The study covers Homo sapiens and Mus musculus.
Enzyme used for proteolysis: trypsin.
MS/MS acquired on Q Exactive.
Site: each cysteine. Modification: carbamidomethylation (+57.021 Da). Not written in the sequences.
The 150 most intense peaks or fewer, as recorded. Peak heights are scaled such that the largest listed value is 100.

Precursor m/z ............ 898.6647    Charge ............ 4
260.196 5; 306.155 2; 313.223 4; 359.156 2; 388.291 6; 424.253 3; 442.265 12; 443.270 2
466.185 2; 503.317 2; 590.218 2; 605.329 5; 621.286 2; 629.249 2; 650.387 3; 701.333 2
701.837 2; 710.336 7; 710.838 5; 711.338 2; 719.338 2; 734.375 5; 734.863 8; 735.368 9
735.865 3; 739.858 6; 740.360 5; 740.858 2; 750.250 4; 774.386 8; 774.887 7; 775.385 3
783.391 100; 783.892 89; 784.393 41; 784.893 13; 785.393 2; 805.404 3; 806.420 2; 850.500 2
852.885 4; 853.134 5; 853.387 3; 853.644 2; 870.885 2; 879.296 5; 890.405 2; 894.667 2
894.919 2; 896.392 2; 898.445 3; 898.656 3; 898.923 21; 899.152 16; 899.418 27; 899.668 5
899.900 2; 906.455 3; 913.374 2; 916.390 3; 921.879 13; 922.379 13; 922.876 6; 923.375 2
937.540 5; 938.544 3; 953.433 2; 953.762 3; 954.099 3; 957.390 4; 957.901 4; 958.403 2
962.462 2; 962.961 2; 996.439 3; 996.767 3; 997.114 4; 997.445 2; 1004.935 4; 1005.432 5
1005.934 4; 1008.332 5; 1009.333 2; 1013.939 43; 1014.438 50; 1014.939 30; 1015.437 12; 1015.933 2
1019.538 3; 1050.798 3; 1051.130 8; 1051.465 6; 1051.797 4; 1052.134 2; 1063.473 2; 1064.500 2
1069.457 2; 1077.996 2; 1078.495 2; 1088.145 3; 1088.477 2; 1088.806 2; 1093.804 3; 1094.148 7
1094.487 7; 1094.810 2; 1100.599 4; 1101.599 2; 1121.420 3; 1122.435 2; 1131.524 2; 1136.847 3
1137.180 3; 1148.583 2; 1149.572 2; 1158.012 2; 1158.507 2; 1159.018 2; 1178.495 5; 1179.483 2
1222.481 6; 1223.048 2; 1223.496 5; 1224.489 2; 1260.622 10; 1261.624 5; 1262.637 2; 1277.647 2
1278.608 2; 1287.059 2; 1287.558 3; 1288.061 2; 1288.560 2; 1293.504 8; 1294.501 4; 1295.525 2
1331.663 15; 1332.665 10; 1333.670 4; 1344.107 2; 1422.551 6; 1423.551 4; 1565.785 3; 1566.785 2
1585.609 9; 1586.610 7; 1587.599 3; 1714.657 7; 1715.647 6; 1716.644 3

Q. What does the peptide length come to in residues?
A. A total of 30 residues.

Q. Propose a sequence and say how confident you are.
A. LAKEYEATLEECCAKDDPHACYSTVFDKLK, 0.99

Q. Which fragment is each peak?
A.
mz,ion
260.20,y2
388.29,y3
503.32,y4
650.39,y5
850.50,y7
937.54,y8
1100.60,y9
1260.62,y10
1331.66,y11
734.86,y12 2+
1565.79,y13
783.39,y13 2+
962.46,y16 2+
1078.00,y18 2+
1158.01,y19 2+
1287.06,y21 2+
953.43,y24 3+
996.44,y25 3+
1050.80,y26 3+
1093.80,y27 3+
313.22,b3
442.27,b4
605.33,b5
734.38,b6
805.40,b7
906.46,b8
1019.54,b9
1148.58,b10
719.34,b12 2+
1013.94,b17 2+
774.39,y13-H2O 2+
424.25,b4-H2O
710.34,b12-H2O 2+
890.41,b15-NH3 2+
1004.94,b17-H2O 2+
306.16,PHA internal
359.16,KDD internal
466.19,PHAC internal
629.25,PHACY internal
443.27,b4 isotope
710.84,b12-H2O 2+ isotope
711.34,b12-H2O 2+ 2nd isotope
735.37,y12 2+ isotope
735.87,y12 2+ 2nd isotope
774.89,y13-H2O 2+ isotope
775.39,y13-H2O 2+ 2nd isotope
783.89,y13 2+ isotope
784.39,y13 2+ 2nd isotope
784.89,y13 2+ 3rd isotope
938.54,y8 isotope
953.76,y24 3+ isotope
954.10,y24 3+ 2nd isotope
962.96,y16 2+ isotope
996.77,y25 3+ isotope
1005.43,b17-H2O 2+ isotope
1005.93,b17-H2O 2+ 2nd isotope
1014.44,b17 2+ isotope
1014.94,b17 2+ 2nd isotope
1015.44,b17 2+ 3rd isotope
1051.13,y26 3+ isotope
1051.47,y26 3+ 2nd isotope
1051.80,y26 3+ 3rd isotope
1078.50,y18 2+ isotope
1094.15,y27 3+ isotope
1094.49,y27 3+ 2nd isotope
1101.60,y9 isotope
1158.51,y19 2+ isotope
1159.02,y19 2+ 2nd isotope
1261.62,y10 isotope
1262.64,y10 2nd isotope
1287.56,y21 2+ isotope
1288.06,y21 2+ 2nd isotope
1288.56,y21 2+ 3rd isotope
1332.67,y11 isotope
1333.67,y11 2nd isotope
1566.79,y13 isotope